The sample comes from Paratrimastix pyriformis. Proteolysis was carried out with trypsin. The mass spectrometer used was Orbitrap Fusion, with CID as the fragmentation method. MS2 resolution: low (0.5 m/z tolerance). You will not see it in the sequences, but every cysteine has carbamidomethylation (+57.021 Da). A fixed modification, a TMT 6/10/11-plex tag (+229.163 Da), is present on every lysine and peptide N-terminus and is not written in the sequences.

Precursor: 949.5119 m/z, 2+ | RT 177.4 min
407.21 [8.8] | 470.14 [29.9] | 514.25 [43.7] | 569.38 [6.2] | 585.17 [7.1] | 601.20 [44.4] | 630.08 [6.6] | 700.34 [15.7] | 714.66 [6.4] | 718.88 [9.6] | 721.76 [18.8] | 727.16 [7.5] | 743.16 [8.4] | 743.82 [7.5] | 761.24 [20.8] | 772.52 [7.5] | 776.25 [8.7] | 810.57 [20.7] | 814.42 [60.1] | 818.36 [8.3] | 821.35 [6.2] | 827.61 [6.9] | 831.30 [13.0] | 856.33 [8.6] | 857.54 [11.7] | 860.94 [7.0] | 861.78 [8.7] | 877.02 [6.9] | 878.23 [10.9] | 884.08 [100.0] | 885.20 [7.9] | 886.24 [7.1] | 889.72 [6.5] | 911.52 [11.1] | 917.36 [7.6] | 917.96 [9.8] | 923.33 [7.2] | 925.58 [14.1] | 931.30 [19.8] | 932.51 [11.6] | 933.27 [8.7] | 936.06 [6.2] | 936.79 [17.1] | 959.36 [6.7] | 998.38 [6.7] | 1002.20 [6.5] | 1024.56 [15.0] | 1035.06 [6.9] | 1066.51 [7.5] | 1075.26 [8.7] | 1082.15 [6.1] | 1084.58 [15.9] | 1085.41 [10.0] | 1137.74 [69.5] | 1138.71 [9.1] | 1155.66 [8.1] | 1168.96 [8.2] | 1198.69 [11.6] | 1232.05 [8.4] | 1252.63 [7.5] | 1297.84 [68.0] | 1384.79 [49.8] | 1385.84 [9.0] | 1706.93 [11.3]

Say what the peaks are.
{"y5": 514.25, "y6": 601.20, "y7": 761.24, "y10": 1084.58, "y11": 1198.69, "b4": 700.34, "b5": 814.42, "b6": 911.52, "b7": 1024.56, "b8": 1137.74, "b9": 1297.84, "b10": 1384.79, "y8-H2O": 856.33, "y10-H2O": 1066.51, "b3-H2O": 569.38, "y10 13C": 1085.41, "b8 13C": 1138.71, "b10 13C": 1385.84}

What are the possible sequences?
ELDINPLLCSPDGIL
ID confidence: 99%

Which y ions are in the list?
y5, y6, y7, y10 and y11.

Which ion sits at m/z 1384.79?
The peak at m/z 1384.79 is the ion b10, which here means the first 10 residues (ELDINPLLCS), charge 1+.

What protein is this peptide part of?
Acetyl-CoA synthetase (PAPYR_1269, A0ABQ8UX06), residues 817 to 831.

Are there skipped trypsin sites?
No missed sites.